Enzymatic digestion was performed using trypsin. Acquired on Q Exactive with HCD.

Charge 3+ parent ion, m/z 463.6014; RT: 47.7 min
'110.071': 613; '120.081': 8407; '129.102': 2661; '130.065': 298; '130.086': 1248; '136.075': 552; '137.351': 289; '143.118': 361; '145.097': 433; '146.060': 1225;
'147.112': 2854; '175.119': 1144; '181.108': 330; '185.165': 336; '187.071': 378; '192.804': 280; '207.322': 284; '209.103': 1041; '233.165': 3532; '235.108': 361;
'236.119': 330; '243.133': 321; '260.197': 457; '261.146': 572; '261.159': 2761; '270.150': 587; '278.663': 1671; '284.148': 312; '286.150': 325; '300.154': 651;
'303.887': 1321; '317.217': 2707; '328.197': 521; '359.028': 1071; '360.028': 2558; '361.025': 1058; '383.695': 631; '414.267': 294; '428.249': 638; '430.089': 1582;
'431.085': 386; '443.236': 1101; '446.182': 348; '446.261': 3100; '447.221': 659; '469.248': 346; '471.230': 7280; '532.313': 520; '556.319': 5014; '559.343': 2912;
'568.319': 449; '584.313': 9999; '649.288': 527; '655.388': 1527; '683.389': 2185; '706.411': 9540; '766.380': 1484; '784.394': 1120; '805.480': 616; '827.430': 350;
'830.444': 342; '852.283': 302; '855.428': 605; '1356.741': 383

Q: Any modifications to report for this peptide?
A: None.

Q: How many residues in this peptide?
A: Residues: 12.

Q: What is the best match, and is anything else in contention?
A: ERGQLVFLEGLK (prob. 99%)

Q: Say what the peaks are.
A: 584.313 [b5], 706.411 [y6], 120.081 [immonium F], 471.230 [b4], 556.319 [a5], 233.165 [internal FL-CO], 446.261 [y4], 559.343 [y5], 147.112 [y1], 261.159 [internal FL], 317.217 [y3], 129.102 [y1-H2O], 130.086 [y1-NH3], 443.236 [a4], 447.221 [internal FLEG], 300.154 [internal LEG], 428.249 [y4-H2O], 805.480 [y7], 260.197 [y2], 187.071 [internal EG], 830.444 [b7], 236.119 [b4²⁺], 286.150 [b2], 243.133 [internal LE], 284.148 [b5-NH3²⁺]

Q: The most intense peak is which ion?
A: Peak at m/z 584.313, assigned b5: the first 5 residues (ERGQL), charge 1+.

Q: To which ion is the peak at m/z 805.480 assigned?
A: The m/z 805.480 peak is y7, meaning the last 7 residues (VFLEGLK), charge 1+.

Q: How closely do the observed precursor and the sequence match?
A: m/z (calc) = 463.6014; error = 0.0 ppm.

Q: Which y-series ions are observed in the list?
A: y1, y2, y3, y4, y5, y6 and y7.